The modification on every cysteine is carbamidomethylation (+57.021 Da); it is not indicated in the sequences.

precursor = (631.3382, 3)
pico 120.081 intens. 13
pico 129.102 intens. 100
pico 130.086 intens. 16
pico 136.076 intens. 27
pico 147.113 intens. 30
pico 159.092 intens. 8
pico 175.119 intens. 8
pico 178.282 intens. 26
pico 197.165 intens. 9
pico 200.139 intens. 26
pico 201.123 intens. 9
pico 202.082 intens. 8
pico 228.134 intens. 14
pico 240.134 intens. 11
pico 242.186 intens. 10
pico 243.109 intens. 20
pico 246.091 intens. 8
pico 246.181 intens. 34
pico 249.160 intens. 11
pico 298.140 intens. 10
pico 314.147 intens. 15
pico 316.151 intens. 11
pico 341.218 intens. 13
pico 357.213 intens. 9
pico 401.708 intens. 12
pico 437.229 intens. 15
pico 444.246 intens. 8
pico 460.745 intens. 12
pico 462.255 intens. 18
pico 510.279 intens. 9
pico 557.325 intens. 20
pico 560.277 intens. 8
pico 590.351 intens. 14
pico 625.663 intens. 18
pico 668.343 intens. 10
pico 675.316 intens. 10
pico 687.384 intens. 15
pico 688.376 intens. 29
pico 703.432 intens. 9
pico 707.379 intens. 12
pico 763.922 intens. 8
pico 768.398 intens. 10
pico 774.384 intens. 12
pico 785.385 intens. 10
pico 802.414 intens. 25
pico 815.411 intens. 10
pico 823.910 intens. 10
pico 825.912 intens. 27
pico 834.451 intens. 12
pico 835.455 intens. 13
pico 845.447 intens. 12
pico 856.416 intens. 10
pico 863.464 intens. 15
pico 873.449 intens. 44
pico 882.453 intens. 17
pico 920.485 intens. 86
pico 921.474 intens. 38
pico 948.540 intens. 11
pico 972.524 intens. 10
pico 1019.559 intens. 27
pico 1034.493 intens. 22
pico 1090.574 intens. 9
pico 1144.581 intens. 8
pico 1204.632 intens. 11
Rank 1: KIDSLMNAVGCLKSEVK
Estimated probability: 0.99
Formula: C80H142N22O26S2
Theoretical neutral mass: 1890.9907 Da
Precursor mass error: +1.1 ppm
Bonds covered: 15 of 16
Measured neutral mass: 1890.993 Da
Ions assigned:
mz,ion
129.102,y1-H2O
130.086,y1-NH3
147.113,y1
201.123,internal-SL
228.134,internal-AVG
242.186,b2
246.091,internal-MN
246.181,y2
298.140,internal-IDS-H2O
316.151,internal-IDS
357.213,b3
401.708,b7++
437.229,b8++
444.246,b4
460.745,y8++
462.255,y4
510.279,y9++
557.325,b5
590.351,y5
625.663,parent-NH3+++
668.343,y12++
688.376,b6
703.432,y6
768.398,y14++
785.385,b7-NH3
802.414,b7
815.411,b15-NH3++
823.910,b15++
825.912,y15++
845.447,y7-H2O
856.416,b8-NH3
863.464,y7
873.449,b8
882.453,y16++
920.485,y8
972.524,b9
1019.559,y9
1204.632,y11

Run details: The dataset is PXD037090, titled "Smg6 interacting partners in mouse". The specimen is from Mus musculus. Recorded for this sample: material: chromatoid body from testis; genotype: control (Smg6 floxed, Ngn3-Cre negative); extract: DDX4 immunoprecipitation (chromatoid body isolation). Peptides were produced with trypsin as the protease. The mass spectrometer used was LTQ Orbitrap Elite, with HCD as the fragmentation method.